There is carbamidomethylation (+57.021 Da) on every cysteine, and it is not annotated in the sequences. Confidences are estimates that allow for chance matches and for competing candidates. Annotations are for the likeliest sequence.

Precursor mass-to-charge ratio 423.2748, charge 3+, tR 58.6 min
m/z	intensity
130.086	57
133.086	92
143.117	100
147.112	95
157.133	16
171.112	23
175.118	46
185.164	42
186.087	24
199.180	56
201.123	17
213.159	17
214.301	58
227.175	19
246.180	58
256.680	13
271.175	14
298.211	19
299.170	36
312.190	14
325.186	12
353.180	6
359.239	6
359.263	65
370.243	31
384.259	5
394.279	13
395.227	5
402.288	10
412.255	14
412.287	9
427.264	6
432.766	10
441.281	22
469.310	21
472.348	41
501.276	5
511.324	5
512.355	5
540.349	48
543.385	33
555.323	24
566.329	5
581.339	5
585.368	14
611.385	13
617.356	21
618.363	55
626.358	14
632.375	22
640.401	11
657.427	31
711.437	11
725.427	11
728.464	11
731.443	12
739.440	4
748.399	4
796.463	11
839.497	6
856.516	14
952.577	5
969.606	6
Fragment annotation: a2 (143.117), y1 (147.112), y3 (359.263), y2 (246.180), y1-NH3 (130.086), internal LL-CO (199.180), b6 (540.349), internal LV-CO (185.164), y4 (472.348), internal NAL (299.170), y5 (543.385), internal KLGA (370.243), y6 (657.427), internal AN (186.087), b2 (171.112), b5 (469.310), internal ALL (298.211), internal LL (227.175), internal LV (213.159), internal NALL (412.255), y9 (856.516), b7 (611.385), b4-H2O (394.279), y6-NH3 (640.401), y7 (728.464), b8 (725.427), b9 (796.463), y7-NH3 (711.437), b4 (412.287), y10 (969.606), y9-NH3 (839.497), a6 (512.355), y10-NH3 (952.577)
Possible sequences:
* GIKLGAANALLVK (99%)
Modifications: none; Calculated monoisotopic mass: 1266.8024 Da; Cleavages seen: 11 of 12; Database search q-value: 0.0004; Observed mass: 1266.803 Da; Order not shown by the fragments: G1-I2

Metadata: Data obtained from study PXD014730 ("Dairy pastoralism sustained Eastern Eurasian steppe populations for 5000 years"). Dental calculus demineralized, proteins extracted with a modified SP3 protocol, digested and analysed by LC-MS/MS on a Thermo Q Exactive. Experimental condition: organism: Homo sapiens (ancient); material: dental calculus; extract: demineralized, SP3 protein extraction. Digestion was done with trypsin. Acquired on Q Exactive.